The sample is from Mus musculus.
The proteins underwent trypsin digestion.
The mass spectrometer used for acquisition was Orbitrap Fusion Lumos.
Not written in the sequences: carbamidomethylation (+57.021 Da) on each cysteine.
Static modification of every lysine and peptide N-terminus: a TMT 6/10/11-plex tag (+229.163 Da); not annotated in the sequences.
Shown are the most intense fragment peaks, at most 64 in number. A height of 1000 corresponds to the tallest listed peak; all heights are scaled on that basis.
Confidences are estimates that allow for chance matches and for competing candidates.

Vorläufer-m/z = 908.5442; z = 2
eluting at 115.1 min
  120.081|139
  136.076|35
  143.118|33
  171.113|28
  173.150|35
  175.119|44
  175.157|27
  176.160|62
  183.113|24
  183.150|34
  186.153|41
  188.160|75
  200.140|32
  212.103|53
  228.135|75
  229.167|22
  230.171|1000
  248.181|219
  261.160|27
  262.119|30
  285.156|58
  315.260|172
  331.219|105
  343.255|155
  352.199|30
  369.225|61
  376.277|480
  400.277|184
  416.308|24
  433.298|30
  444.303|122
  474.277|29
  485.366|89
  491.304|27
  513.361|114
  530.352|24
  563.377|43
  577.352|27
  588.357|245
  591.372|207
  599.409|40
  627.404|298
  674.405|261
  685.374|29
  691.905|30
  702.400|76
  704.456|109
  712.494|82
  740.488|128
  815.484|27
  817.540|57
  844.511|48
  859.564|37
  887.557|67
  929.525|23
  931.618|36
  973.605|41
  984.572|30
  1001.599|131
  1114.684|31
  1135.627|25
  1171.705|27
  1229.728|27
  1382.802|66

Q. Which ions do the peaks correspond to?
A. 120.081 Imm-F, 143.118 internal-GL-CO, 171.113 internal-GL, 200.140 internal-LN-CO, 212.103 internal-NP, 228.135 internal-LN, 230.171 cleaved tag, 261.160 internal-LF, 262.119 internal-FN, 285.156 internal-GLN, 315.260 a1, 343.255 b1, 376.277 y1, 400.277 b2, 474.277 y2-NH3, 485.366 a3, 491.304 y2, 513.361 b3, 588.357 y3, 599.409 a4, 627.404 b4, 685.374 y4-NH3, 702.400 y4, 712.494 a5, 740.488 b5, 815.484 y5, 859.564 a6, 887.557 b6, 929.525 y6, 973.605 a7, 984.572 b7-NH3, 1001.599 b7, 1114.684 b8

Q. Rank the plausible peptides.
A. IGLNLFNINPDK
Match confidence: 99%
Alternatives: none

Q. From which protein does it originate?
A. IQ motif and SEC7 domain-containing protein 3 (Iqsec3, Q3TES0), residues 661 to 672.

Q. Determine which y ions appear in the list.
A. y1, y2, y3, y4, y5 and y6.

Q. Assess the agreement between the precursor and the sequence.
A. Error +4.3 ppm vs. calculated m/z 908.5403.

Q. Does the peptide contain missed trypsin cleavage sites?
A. Missed sites: 0.